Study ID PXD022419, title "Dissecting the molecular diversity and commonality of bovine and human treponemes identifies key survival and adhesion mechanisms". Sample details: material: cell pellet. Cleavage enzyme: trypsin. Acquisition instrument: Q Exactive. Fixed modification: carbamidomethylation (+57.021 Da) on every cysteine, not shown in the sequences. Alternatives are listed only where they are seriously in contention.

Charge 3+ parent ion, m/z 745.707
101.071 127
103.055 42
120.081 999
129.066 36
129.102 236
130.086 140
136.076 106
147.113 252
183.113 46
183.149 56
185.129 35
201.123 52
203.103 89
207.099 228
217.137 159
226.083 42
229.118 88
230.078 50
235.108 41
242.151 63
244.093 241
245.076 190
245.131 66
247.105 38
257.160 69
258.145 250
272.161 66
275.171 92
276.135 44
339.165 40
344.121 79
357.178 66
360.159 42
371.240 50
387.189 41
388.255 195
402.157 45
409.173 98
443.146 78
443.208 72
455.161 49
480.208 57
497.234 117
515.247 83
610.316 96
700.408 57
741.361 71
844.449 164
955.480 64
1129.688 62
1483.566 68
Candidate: QDISAIMIDEFQDNNILQK (90%)
Mods: none | Formula: C96H155N25O34S | Explained intensity: 77% | Backbone bonds with an ion: 7 of 18 | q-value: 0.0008 | Measured neutral mass: 2234.099 Da | Order not shown by the fragments: Q1-D2, S4-A5, I6-Q12, D13-I16
Identified fragments: 147.113: y(1)+, 275.171: y(2)+, 388.255: y(3)+, 844.449: y(7)+, 244.093: b(2)+, 357.178: b(3)+, 515.247: b(5)+, 129.102: y(1)-H2O+, 130.086: y(1)-NH3+, 257.160: y(2)-H2O+, 258.145: y(2)-NH3+, 955.480: y(8)-NH3+, 226.083: b(2)-H2O+, 339.165: b(3)-H2O+, 497.234: b(5)-H2O+, 610.316: b(6)-H2O+, 741.361: b(7)-H2O+, 101.071: a(1)+, 183.113: int IS-H2O, 185.129: int AI, 201.123: int IS, 217.137: int IM-CO, 229.118: int DI, 230.078: int DN, 242.151: int LQ, 245.076: int DE, 245.131: int IM, 272.161: int ISA, 276.135: int FQ, 344.121: int DNN, 360.159: int MID, 387.189: int DISA, 120.081: imm F